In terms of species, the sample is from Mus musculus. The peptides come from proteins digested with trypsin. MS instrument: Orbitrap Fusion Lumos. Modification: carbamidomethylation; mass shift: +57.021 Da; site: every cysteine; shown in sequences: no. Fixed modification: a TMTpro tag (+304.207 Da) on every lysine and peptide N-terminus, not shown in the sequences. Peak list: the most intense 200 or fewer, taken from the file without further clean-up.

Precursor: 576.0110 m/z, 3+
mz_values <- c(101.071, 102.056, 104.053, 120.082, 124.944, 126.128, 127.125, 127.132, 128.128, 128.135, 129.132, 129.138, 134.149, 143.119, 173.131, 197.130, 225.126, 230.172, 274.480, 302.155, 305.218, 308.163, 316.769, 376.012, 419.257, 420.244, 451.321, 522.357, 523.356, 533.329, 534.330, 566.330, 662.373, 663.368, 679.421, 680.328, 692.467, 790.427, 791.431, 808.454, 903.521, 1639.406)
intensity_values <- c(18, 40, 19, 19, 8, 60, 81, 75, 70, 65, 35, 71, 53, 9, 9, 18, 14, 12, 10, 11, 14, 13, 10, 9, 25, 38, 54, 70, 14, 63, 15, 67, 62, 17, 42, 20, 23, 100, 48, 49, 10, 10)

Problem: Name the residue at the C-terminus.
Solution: K, lysine.

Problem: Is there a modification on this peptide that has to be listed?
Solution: No, none to report.

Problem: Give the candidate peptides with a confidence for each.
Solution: DLEQLMGIAK, probability 99%

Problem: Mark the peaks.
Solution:
101.07  Imm-Q
102.06  Imm-E
104.05  Imm-M
126.13  tag reporter
127.13  tag reporter
127.13  tag reporter
128.13  tag reporter
128.14  tag reporter
129.13  tag reporter
129.14  tag reporter
134.15  tag reporter
302.16  internal LMG
305.22  intact tag
420.24  b(1)
451.32  y(1)
522.36  y(2)
523.36  y(2) 13C
533.33  b(2)
534.33  b(2) 13C
662.37  b(3)
692.47  y(4)
790.43  b(4)
791.43  b(4) 13C
903.52  b(5)

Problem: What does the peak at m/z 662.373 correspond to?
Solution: Identity of m/z 662.373: b(3) - the first 3 residues (DLE), charge 1+.

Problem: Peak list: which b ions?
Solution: b1, b2, b3, b4 and b5.

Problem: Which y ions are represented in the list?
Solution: y1, y2 and y4.

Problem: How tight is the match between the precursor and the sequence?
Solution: From the calculated m/z, 576.0070, an error of +6.9 ppm follows.